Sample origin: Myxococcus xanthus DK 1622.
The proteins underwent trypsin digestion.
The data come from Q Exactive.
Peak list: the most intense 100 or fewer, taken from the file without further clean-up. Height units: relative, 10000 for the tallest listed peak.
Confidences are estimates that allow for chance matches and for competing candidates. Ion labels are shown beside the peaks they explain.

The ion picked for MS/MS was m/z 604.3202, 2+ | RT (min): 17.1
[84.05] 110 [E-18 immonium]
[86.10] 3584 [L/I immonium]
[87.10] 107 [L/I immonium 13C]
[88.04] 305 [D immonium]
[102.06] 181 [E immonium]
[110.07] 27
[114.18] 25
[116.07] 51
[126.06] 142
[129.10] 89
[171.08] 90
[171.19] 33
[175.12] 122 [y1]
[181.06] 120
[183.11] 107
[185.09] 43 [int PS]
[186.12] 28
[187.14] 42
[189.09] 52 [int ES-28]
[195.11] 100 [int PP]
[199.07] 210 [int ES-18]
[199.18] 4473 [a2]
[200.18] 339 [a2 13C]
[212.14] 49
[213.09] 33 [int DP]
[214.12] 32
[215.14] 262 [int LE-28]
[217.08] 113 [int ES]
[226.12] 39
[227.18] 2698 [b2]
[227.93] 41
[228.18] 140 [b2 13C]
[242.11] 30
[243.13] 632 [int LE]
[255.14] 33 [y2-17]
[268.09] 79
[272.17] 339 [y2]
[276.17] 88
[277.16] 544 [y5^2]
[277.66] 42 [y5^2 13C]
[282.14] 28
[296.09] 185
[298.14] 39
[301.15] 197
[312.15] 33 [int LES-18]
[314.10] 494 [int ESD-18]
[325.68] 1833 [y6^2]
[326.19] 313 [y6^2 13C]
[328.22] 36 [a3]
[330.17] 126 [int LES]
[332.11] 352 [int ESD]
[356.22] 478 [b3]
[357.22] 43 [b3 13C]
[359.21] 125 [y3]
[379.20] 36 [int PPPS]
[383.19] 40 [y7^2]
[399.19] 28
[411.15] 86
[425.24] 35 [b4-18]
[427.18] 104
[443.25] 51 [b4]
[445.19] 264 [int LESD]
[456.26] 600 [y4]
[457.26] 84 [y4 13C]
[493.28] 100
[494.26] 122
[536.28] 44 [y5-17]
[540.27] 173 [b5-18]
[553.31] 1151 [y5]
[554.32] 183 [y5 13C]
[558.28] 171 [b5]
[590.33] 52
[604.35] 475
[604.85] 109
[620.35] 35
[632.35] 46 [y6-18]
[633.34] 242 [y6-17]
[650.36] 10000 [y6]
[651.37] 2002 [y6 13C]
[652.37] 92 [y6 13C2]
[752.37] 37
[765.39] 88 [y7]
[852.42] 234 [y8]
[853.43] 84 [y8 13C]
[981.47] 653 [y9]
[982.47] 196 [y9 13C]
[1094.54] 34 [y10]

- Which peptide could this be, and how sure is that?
  LLESDPPPSPR (confidence 99%)

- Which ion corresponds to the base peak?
  m/z 650.36 is identified as y6, representing the last 6 residues (PPPSPR), charge 1+.